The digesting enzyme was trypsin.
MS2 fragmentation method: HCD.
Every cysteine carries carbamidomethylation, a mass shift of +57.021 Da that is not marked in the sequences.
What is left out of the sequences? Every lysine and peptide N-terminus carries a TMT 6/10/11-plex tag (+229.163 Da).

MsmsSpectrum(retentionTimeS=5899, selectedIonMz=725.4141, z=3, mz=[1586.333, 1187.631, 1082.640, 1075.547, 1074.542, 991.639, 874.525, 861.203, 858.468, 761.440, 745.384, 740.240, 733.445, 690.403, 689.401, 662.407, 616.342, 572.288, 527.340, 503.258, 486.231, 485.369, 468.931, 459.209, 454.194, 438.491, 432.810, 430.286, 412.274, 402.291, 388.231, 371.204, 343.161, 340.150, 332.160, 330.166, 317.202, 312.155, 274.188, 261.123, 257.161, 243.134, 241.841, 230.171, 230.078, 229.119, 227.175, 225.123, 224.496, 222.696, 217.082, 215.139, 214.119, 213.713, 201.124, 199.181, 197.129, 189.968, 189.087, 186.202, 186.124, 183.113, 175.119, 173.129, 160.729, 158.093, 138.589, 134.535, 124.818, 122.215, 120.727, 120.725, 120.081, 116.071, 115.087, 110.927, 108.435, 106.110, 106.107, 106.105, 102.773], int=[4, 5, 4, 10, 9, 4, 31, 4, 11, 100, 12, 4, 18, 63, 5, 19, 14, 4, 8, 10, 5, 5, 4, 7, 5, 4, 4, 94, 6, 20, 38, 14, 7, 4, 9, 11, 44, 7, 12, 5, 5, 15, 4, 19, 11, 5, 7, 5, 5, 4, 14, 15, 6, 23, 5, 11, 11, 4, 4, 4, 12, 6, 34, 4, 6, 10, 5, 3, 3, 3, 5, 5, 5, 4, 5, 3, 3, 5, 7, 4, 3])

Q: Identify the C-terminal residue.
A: That is arginine (R).

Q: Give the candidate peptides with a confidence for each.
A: SIPYALLLSELEIDNVR 0.99

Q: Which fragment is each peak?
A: 158.09 (y1-NH3), 173.13 (internal LS-CO), 175.12 (y1), 183.11 (internal LS-H2O), 186.12 (internal NV-CO), 189.09 (internal SE-CO), 199.18 (internal LL-CO), 201.12 (internal LS), 214.12 (internal NV), 215.14 (internal EL-CO), 217.08 (internal SE), 225.12 (internal EL-H2O), 227.18 (internal LL), 229.12 (internal ID), 230.08 (internal DN), 230.17 (tag ion), 243.13 (internal EL), 257.16 (y2-NH3), 261.12 (internal PY), 274.19 (y2), 312.16 (internal LSE-H2O), 317.20 (b1), 330.17 (internal LSE), 332.16 (internal PYA), 343.16 (internal IDN), 371.20 (y3-NH3), 388.23 (y3), 402.29 (a2), 412.27 (b2-H2O), 430.29 (b2), 459.21 (internal SELE), 486.23 (y4-NH3), 503.26 (y4), 527.34 (b3), 616.34 (y5), 662.41 (a4), 690.40 (b4), 733.45 (a5), 745.38 (y6), 761.44 (b5), 858.47 (y7), 874.53 (b6), 1074.54 (y9), 1075.55 (y9 M+1), 1187.63 (y10)

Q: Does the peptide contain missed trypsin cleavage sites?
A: There are none.

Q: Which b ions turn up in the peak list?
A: b1, b2, b3, b4, b5 and b6.

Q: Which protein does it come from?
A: COP9 signalosome complex subunit 7 (CSN7, Q9V4S8), residues 118 to 134.